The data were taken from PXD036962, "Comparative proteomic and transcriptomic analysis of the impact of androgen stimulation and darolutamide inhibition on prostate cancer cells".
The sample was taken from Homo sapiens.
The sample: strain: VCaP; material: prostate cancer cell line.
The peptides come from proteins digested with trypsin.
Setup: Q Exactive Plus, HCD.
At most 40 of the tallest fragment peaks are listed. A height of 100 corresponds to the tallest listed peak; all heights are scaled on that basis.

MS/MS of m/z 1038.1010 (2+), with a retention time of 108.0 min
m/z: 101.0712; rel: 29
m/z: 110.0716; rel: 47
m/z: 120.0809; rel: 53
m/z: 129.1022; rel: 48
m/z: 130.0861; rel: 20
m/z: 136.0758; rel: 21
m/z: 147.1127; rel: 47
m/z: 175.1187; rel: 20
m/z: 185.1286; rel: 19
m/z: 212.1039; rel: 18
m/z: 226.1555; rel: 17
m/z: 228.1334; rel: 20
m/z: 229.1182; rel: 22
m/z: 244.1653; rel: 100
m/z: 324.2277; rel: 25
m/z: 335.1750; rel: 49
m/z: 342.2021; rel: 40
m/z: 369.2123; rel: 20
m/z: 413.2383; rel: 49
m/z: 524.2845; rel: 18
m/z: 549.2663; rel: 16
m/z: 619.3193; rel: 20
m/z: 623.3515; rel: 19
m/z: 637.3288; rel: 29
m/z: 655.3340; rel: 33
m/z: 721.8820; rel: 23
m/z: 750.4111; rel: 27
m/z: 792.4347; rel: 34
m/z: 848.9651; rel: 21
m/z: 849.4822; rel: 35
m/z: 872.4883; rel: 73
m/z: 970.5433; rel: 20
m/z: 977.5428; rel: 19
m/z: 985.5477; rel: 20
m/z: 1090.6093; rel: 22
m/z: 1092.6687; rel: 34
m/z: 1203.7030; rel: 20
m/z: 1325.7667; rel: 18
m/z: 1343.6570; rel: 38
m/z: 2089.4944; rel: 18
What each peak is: y1 +K = 147.11; y3 +GM = 335.18; y5 +VN[+0.9840] = 549.27; y8 +PIL = 872.49; y12 = 1325.77; b2 +EV = 229.12; b3 +L = 342.20; b4 +A = 413.24; b6 +SH = 637.33; b7 +L = 750.41; b8 +V = 849.48; b9 +Q = 977.54; b10 +L = 1090.61; b11 +I = 1203.70; y1-H2O = 129.10; y1-NH3 = 130.09; b6-H2O = 619.32; LA internal = 185.13; VQ internal = 228.13; LIP internal = 324.23; Imm-Q = 101.07; Imm-H = 110.07
Likeliest peptide: EVLASHLVQLIPILVN[+0.9840]GMK
Est. probability: 95%
Elemental formula: C95H163N23O26S; Precursor mass error: +0.7 ppm; Share of listed intensity explained: 57%; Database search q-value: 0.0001; Precursor neutral mass: 2074.187 Da